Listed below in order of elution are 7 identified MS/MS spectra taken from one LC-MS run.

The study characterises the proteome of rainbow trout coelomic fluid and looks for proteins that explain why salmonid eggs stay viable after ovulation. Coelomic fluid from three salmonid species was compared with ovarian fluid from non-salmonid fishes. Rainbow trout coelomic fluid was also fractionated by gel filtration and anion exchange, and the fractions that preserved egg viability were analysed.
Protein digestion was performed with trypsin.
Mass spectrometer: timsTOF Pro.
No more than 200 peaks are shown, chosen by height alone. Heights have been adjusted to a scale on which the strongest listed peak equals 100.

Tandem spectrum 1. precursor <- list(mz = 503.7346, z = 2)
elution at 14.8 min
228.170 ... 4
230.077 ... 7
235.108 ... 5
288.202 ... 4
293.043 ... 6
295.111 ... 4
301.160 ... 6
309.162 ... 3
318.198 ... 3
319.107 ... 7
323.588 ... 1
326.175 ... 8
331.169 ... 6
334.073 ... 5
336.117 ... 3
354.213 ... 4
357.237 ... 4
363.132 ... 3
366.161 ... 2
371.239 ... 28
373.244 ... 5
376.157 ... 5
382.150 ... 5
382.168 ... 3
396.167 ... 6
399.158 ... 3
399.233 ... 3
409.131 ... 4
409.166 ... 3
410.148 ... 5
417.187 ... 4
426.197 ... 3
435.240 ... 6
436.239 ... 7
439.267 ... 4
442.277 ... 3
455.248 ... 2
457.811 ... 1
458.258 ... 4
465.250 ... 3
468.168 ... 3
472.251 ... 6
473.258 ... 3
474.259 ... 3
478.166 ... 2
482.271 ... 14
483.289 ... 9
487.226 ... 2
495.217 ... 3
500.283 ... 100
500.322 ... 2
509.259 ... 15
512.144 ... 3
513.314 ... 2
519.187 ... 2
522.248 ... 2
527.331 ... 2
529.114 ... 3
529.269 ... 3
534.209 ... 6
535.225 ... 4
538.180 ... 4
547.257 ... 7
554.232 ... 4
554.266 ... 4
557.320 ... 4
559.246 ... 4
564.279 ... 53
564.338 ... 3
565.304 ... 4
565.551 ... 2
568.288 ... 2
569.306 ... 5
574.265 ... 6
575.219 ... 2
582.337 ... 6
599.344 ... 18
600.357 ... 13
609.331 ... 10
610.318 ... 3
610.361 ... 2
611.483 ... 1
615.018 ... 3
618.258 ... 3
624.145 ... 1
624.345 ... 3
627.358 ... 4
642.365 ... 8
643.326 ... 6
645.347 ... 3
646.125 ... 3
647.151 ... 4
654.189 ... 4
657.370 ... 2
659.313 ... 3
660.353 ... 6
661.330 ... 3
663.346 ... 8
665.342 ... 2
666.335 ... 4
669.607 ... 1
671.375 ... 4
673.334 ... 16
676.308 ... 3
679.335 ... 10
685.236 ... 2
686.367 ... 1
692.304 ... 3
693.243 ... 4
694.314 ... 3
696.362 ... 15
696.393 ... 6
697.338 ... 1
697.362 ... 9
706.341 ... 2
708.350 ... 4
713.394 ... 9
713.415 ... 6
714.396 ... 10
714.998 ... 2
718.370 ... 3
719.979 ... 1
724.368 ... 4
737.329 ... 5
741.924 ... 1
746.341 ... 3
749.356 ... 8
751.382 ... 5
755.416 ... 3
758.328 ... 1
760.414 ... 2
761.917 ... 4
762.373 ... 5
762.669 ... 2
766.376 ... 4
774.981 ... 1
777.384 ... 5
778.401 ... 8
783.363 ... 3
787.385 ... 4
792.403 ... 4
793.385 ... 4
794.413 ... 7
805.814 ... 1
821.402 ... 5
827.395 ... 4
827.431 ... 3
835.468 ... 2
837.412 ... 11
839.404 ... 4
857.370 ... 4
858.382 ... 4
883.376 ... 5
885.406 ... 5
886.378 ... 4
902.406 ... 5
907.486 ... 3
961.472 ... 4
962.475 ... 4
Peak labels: 288.202 [y2]; 435.240 [y3]; 564.279 [y4]; 663.346 [y5]; 777.384 [y6]; 230.077 [b2]; 371.239 [y3-CH4SO]; 500.283 [y4-CH4SO]; 547.257 [y4-NH3]; 713.394 [y6-CH4SO]; 827.431 [y7-CH4SO]; 495.217 [parent-NH3^2]
Potential peptides:
  DNNVEM(ox)IR | high, 90%
Mods: oxidation on M6

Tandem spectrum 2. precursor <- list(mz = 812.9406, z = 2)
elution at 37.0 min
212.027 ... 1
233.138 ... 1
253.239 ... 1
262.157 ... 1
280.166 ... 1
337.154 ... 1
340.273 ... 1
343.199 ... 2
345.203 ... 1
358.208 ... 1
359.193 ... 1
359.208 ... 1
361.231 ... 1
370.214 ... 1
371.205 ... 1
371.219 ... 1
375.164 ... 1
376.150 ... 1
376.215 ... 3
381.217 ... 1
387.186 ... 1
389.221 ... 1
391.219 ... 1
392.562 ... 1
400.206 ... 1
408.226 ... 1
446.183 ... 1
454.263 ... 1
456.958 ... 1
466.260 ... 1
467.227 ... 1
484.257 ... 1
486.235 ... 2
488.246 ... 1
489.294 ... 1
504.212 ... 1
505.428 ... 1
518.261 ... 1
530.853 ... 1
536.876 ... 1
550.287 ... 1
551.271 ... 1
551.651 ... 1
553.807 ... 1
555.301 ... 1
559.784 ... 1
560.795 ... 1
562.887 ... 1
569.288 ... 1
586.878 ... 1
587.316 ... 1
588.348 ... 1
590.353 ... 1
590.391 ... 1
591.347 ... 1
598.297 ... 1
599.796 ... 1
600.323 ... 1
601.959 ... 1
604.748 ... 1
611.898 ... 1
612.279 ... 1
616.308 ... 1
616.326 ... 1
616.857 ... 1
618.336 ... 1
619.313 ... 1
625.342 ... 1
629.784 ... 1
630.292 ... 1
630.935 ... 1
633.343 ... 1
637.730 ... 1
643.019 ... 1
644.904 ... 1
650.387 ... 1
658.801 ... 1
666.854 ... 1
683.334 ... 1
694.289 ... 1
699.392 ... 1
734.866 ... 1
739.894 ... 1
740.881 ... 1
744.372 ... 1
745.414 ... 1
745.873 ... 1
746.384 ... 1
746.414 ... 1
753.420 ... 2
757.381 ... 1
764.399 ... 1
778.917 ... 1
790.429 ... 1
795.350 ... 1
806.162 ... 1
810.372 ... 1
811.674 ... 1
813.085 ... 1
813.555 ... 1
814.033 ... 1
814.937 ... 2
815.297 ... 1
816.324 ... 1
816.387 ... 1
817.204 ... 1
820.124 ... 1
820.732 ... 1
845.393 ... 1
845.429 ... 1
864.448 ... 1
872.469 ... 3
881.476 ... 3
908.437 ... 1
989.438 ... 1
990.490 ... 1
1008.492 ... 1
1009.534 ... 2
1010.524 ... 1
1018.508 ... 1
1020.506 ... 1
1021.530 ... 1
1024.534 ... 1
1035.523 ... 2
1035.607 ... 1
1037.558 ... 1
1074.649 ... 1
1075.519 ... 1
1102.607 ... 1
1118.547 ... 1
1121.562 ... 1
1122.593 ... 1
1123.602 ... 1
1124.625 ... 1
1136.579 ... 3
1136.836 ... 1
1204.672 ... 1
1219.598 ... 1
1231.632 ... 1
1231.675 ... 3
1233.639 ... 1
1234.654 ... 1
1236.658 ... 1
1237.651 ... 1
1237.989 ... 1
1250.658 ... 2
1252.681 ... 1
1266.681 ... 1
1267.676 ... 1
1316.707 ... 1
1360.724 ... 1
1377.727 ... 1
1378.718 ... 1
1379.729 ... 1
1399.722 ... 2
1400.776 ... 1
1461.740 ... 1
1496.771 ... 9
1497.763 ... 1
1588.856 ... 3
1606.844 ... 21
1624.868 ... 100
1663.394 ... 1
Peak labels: 376.215 [y3]; 590.353 [y5]; 753.420 [y6]; 881.476 [y7]; 1009.534 [y8]; 1236.658 [y10]; 1399.722 [y11]; 1496.771 [y12]; 389.221 [b3]; 872.469 [b7]; 1035.523 [b8]; 518.261 [b8^2]; 1136.579 [b9]; 625.342 [b10^2]; 1377.727 [b11]; 739.894 [b12^2]; 358.208 [y3-H2O]; 359.193 [y3-NH3]; 864.448 [y7-NH3]; 371.205 [b3-H2O]; 486.235 [b4-NH3]; 1018.508 [b8-NH3]; 1118.547 [b9-H2O]; 559.784 [b9-H2O^2]; 1231.632 [b10-H2O]; 616.326 [b10-H2O^2]; 1461.740 [b12-NH3]; 361.231 [a3]; 1624.868 [parent]; 1497.763 [y12 isotope]
Potential peptides:
  KPYNLQQYTLQTK | very high, 99%
Mods: none

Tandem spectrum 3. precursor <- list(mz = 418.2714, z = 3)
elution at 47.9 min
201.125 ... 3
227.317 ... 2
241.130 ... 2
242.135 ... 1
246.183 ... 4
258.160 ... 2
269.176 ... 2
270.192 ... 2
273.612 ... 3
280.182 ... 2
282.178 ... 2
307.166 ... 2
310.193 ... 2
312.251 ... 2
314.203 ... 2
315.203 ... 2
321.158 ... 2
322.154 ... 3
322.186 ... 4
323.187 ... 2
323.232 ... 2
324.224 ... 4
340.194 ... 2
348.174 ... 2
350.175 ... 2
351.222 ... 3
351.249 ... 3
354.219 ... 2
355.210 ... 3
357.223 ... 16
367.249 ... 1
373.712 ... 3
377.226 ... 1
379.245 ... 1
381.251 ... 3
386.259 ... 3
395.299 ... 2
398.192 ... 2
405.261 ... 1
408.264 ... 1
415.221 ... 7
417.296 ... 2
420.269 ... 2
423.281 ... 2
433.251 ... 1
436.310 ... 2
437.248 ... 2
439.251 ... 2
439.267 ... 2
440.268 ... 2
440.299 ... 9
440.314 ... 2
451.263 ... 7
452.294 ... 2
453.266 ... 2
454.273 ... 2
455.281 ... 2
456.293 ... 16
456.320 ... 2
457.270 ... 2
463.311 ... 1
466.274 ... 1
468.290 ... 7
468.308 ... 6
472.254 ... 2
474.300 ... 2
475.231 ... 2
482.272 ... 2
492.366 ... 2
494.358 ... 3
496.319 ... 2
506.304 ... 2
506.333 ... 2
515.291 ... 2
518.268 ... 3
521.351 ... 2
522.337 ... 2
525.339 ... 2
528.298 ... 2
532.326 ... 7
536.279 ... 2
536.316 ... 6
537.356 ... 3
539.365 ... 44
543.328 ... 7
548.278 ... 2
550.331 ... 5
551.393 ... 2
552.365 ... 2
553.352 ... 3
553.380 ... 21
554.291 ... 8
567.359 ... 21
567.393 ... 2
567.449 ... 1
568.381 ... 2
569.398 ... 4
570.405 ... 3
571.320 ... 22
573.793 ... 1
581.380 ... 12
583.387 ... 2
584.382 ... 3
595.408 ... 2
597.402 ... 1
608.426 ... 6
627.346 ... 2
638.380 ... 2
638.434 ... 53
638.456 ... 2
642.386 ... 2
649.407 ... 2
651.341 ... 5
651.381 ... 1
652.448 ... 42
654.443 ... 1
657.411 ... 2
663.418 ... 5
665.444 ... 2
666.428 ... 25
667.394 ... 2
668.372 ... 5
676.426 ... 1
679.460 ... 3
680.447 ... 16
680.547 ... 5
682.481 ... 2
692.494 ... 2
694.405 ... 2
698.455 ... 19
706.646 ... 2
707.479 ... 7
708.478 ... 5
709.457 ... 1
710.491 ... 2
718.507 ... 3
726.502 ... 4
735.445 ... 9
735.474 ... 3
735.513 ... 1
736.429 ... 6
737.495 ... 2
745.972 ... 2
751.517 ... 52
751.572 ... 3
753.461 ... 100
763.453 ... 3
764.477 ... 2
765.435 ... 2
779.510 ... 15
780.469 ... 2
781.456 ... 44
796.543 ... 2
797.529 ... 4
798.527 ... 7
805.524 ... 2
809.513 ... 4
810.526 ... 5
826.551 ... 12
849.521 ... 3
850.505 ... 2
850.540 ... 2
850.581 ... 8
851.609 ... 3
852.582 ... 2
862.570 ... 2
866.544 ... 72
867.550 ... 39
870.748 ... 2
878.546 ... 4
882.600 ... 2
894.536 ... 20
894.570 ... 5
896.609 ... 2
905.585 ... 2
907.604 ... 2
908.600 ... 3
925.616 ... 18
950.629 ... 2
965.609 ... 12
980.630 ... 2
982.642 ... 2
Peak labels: 246.183 [y2]; 569.398 [y5]; 826.551 [y7]; 925.616 [y8]; 463.311 [y8^2]; 528.298 [b5]; 781.456 [b7]; 894.536 [b8]; 552.365 [y5-NH3]; 809.513 [y7-NH3]; 405.261 [y7-NH3^2]; 907.604 [y8-H2O]; 908.600 [y8-NH3]; 763.453 [b7-H2O]; 439.267 [b8-NH3^2]; 201.125 [a2]; 753.461 [a7]; 866.544 [a8]; 570.405 [y5 isotope]; 867.550 [a8 isotope]
Potential peptides:
  IDVVTRPLIVK | high, 90%
Mods: none

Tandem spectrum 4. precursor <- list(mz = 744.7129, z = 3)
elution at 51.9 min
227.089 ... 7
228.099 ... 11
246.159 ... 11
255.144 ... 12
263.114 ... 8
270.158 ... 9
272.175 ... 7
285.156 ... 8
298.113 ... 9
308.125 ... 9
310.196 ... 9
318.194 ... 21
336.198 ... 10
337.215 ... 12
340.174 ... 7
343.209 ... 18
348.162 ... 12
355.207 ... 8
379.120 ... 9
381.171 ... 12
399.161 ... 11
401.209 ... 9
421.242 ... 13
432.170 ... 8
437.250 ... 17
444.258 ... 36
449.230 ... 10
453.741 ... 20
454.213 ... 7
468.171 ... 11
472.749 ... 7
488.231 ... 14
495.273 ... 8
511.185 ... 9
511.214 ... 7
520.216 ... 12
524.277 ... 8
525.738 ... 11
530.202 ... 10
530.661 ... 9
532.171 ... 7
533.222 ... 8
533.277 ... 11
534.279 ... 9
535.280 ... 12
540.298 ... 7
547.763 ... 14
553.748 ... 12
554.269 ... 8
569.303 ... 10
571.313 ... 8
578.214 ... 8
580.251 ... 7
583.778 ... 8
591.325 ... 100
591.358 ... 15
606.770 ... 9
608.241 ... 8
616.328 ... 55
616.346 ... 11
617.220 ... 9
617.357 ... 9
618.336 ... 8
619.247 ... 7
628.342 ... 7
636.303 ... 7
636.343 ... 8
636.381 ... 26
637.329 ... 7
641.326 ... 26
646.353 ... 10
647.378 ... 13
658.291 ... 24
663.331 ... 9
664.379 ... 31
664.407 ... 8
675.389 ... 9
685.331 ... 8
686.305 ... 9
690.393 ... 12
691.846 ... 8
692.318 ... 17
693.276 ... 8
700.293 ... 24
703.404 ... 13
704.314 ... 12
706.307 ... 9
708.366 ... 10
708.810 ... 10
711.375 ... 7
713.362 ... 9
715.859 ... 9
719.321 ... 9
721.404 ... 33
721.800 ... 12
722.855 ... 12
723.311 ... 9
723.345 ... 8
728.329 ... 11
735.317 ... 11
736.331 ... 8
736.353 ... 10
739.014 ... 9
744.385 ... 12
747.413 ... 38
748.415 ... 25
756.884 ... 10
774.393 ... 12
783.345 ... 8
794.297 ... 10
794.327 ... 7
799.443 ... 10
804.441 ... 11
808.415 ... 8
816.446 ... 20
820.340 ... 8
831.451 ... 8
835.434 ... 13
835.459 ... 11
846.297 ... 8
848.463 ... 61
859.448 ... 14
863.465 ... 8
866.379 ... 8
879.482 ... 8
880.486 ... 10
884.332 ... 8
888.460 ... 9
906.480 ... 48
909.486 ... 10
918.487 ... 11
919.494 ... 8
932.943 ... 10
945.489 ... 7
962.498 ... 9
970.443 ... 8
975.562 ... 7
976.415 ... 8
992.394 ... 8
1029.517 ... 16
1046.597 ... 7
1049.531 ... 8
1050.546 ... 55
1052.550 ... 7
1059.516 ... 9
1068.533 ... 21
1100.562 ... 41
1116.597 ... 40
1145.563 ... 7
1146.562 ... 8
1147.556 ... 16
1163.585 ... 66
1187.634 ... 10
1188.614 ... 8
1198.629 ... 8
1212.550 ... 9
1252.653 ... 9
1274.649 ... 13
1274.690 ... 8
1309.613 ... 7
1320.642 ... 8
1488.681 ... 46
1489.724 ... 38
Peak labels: 272.175 [y2]; 343.209 [y3]; 444.258 [y4]; 591.325 [y5]; 690.393 [y6]; 747.413 [y7]; 848.463 [y8]; 962.498 [y9]; 1049.531 [y10]; 1163.585 [y11]; 336.198 [b3]; 437.250 [b4]; 664.379 [b6]; 721.404 [b7]; 835.434 [b8]; 906.480 [b9]; 453.741 [b9^2]; 535.280 [b10^2]; 1029.517 [b20^2]; 255.144 [y2-NH3]; 831.451 [y8-NH3]; 945.489 [y9-NH3]; 472.749 [y9-H2O^2]; 1145.563 [y11-H2O]; 1146.562 [y11-NH3]; 1309.613 [y12-NH3]; 318.194 [b3-H2O]; 533.277 [b5-H2O]; 888.460 [b9-H2O]; 583.778 [b11-NH3^2]; 636.381 [a6]; 285.156 [internal-NIG]; 748.415 [y7 isotope]
Potential peptides:
  HVVTNIGNAYNSNTGVFTAPR | very high, 99%
Mods: none

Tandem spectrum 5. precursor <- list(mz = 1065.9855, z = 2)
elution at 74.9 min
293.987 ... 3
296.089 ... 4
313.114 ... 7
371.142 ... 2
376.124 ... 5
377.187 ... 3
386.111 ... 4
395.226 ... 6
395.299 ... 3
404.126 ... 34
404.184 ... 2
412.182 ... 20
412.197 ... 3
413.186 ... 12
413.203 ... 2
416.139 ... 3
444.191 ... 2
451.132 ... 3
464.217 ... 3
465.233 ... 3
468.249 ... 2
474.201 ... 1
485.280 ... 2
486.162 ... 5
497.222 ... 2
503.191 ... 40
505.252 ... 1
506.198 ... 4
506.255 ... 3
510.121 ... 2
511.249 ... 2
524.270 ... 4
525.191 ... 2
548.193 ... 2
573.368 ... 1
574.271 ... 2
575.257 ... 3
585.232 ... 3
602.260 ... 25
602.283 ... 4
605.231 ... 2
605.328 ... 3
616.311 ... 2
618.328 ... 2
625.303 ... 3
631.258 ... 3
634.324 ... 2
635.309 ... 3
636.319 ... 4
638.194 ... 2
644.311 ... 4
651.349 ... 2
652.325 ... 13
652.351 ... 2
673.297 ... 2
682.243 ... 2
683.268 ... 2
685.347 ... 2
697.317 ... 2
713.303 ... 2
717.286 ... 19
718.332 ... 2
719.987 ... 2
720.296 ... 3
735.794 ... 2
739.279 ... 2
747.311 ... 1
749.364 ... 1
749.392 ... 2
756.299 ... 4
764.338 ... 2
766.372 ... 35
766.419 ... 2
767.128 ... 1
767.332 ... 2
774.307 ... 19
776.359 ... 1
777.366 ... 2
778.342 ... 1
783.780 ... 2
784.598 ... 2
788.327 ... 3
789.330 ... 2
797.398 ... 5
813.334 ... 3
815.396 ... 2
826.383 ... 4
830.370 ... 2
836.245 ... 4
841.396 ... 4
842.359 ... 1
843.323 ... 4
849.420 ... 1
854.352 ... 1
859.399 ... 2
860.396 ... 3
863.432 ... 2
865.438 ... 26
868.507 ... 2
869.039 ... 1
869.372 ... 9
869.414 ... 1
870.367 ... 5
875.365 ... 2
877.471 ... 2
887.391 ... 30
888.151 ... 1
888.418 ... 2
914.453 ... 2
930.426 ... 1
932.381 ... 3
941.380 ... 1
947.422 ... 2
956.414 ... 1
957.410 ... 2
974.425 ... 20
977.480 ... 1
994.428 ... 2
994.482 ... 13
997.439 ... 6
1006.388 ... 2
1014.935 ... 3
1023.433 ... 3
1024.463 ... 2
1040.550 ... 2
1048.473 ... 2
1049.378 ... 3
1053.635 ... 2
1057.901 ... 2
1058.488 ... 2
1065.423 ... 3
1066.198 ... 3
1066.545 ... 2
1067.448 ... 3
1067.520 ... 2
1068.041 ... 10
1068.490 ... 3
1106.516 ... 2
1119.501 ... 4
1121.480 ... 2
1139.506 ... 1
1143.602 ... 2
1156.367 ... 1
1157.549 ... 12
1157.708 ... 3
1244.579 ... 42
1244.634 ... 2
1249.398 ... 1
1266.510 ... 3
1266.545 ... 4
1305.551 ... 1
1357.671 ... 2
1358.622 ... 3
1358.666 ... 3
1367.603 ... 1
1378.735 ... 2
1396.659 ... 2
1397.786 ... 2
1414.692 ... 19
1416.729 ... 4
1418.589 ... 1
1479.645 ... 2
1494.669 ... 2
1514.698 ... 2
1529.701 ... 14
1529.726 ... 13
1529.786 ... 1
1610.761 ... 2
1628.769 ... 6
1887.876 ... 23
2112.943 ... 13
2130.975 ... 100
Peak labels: 395.226 [y3]; 524.270 [y4]; 652.325 [y5]; 766.372 [y6]; 865.438 [y7]; 994.482 [y8]; 1157.549 [y9]; 1244.579 [y10]; 1357.671 [y11]; 1414.692 [y12]; 1529.701 [y13]; 1628.769 [y14]; 1887.876 [y16]; 404.126 [b3]; 503.191 [b4]; 602.260 [b5]; 717.286 [b6]; 774.307 [b7]; 887.391 [b8]; 974.425 [b9]; 1266.545 [b11]; 1479.645 [b13]; 506.255 [y4-H2O]; 634.324 [y5-H2O]; 635.309 [y5-NH3]; 1396.659 [y12-H2O]; 1610.761 [y14-H2O]; 386.111 [b3-H2O]; 486.162 [b4-NH3]; 585.232 [b5-NH3]; 756.299 [b7-H2O]; 869.372 [b8-H2O]; 956.414 [b9-H2O]; 957.410 [b9-NH3]; 376.124 [a3]; 859.399 [a8]; 474.201 [internal-C(cam)VVD]
Potential peptides:
  DQC(cam)VVDGLSYEVNQEFTK | very high, 99%
Mods: carbamidomethylation on C3

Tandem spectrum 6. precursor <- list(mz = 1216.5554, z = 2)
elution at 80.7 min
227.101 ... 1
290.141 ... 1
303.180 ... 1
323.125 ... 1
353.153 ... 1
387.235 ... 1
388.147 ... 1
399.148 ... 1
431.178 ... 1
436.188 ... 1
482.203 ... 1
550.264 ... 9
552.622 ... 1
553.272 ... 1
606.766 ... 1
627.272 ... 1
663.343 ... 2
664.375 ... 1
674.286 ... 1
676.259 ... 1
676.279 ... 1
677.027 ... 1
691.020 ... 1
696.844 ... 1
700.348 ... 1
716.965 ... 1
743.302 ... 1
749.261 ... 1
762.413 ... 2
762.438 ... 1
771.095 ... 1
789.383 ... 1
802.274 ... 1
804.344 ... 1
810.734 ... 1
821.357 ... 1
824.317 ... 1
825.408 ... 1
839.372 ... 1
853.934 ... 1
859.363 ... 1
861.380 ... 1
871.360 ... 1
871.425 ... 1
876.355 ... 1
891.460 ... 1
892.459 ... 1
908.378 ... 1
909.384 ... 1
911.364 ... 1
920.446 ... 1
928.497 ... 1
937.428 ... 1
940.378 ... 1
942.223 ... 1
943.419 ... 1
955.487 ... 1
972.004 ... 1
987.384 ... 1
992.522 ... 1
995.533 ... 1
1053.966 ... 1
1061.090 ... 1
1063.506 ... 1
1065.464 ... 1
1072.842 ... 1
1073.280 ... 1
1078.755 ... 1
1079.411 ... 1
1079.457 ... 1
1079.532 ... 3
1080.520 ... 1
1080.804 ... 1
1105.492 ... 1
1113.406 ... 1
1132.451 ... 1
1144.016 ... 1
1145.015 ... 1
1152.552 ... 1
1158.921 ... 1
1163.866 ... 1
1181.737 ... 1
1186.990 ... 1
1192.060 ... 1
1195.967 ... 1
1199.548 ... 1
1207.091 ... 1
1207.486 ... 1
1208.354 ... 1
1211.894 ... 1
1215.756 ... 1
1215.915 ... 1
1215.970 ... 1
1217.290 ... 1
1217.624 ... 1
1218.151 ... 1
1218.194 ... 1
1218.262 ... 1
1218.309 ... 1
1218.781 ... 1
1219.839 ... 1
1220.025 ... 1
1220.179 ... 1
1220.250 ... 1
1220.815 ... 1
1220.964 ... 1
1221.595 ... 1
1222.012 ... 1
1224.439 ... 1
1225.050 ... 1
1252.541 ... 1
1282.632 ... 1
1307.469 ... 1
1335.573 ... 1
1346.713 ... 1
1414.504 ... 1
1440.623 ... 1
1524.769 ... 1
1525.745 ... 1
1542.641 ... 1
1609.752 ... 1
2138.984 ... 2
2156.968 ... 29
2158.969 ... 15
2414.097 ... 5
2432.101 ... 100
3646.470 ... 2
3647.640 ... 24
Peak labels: 290.141 [y2]; 550.264 [y4]; 663.343 [y5]; 762.413 [y6]; 891.460 [y7]; 992.522 [y8]; 1079.532 [y9]; 937.428 [y16^2]; 2156.968 [y19]; 674.286 [b6]; 821.357 [b7]; 908.378 [b8]; 1252.541 [b11]; 1440.623 [b13]; 436.188 [y3-NH3]; 2138.984 [y19-H2O]; 1335.573 [b12-H2O]; 2432.101 [parent]; 399.148 [internal-PEGD]; 892.459 [y7 isotope]; 909.384 [b8 isotope]
Potential peptides:
  FQPEGDFSGWTTSTEVLPYDR | high, 90%
Mods: none

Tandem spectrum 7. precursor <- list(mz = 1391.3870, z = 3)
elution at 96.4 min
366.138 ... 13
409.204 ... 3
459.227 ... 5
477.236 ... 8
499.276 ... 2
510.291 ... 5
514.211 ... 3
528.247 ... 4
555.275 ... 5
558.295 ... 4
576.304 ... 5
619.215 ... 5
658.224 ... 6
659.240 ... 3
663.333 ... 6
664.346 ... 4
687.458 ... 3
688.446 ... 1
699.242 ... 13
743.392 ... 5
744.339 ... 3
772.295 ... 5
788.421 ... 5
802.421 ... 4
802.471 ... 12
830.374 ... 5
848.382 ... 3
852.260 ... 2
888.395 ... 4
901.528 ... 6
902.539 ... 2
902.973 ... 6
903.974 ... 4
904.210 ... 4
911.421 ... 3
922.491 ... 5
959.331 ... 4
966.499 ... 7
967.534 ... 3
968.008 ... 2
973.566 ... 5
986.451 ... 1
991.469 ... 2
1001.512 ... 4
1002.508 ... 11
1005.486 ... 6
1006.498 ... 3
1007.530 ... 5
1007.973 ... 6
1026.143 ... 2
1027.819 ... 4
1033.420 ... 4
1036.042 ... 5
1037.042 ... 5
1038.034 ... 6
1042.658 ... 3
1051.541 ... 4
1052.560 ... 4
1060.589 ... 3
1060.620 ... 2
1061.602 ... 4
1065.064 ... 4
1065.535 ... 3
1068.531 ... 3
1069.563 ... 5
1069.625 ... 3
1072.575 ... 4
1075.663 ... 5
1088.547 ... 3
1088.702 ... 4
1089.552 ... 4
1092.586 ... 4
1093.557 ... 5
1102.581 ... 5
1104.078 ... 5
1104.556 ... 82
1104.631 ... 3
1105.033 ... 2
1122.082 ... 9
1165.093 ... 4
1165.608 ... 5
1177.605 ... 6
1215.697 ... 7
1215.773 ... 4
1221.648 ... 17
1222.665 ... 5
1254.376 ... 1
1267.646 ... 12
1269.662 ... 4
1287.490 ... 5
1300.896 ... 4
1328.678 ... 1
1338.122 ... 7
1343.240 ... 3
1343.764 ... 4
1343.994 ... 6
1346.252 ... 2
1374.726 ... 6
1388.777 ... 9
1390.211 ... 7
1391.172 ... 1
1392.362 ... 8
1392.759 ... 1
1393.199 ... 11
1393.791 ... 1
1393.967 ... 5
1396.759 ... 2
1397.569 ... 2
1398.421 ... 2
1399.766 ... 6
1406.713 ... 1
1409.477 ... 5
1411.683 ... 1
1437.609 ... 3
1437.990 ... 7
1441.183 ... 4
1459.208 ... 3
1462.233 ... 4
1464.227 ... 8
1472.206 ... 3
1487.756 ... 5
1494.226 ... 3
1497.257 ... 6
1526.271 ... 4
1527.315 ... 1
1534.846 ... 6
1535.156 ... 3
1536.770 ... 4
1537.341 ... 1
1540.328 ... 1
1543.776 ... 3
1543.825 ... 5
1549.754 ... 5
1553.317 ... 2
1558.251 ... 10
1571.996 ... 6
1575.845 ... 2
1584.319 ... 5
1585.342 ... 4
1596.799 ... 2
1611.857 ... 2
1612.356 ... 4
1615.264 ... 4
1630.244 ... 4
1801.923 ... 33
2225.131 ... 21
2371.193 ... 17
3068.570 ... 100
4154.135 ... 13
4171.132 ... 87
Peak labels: 802.471 [y7]; 901.528 [y8]; 1215.697 [y12]; 1575.845 [y15]; 788.421 [y15^2]; 1801.923 [y17]; 1051.541 [y20^2]; 1165.093 [y22^2]; 1221.648 [y23^2]; 3068.570 [y29]; 1584.319 [y30^2]; 576.304 [b5]; 663.333 [b6]; 1005.486 [b10]; 1104.556 [b11]; 2371.193 [b23]; 1269.662 [y24-NH3^2]; 1526.271 [y29-NH3^2]; 558.295 [b5-H2O]; 2225.131 [b22-H2O]; 477.236 [internal-SLEF]; 514.211 [internal-PGEET]; 902.539 [y8 isotope]; 1006.498 [b10 isotope]
Potential peptides:
  VSLEFSPSSAVPGEETILQVTAQPESLC(cam)GVSAVDQSVLIK | high, 90%
Mods: carbamidomethylation on C28